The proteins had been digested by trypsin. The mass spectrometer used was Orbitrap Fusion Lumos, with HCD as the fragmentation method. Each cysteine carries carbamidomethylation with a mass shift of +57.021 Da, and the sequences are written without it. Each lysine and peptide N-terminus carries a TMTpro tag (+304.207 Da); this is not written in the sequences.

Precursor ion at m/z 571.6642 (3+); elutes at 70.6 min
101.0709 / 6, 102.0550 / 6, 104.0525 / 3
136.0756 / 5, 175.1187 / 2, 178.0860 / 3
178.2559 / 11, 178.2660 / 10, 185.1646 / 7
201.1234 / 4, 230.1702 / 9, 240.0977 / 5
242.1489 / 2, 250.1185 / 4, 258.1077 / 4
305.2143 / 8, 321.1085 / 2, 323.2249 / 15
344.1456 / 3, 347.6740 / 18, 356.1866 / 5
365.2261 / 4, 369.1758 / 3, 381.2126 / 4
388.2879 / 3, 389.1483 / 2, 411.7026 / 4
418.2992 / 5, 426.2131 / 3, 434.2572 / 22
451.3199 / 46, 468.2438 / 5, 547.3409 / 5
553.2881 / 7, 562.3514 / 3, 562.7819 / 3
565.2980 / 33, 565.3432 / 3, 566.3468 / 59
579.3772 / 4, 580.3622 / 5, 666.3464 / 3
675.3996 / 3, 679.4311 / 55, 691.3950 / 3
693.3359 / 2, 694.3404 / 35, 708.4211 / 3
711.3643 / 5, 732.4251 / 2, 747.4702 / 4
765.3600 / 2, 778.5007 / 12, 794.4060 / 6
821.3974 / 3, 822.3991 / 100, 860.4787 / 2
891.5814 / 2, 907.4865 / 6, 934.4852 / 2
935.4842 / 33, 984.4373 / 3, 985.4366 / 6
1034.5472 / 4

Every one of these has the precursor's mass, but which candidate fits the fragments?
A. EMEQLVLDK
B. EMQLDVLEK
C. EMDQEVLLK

EMEQLVLDK, labeled A.

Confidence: 99%
Peak assignments: 101.0709 -> immonium Q, 102.0550 -> immonium E, 104.0525 -> immonium M, 240.0977 -> EQ-H2O internal, 242.1489 -> QL internal, 258.1077 -> EQ internal, 305.2143 -> tag ion, 389.1483 -> MEQ internal, 434.2572 -> b1, 451.3199 -> y1, 565.2980 -> b2, 566.3468 -> y2, 666.3464 -> a3, 679.4311 -> y3, 694.3404 -> b3, 778.5007 -> y4, 794.4060 -> a4, 822.3991 -> b4, 891.5814 -> y5, 907.4865 -> a5, 935.4842 -> b5, 1034.5472 -> b6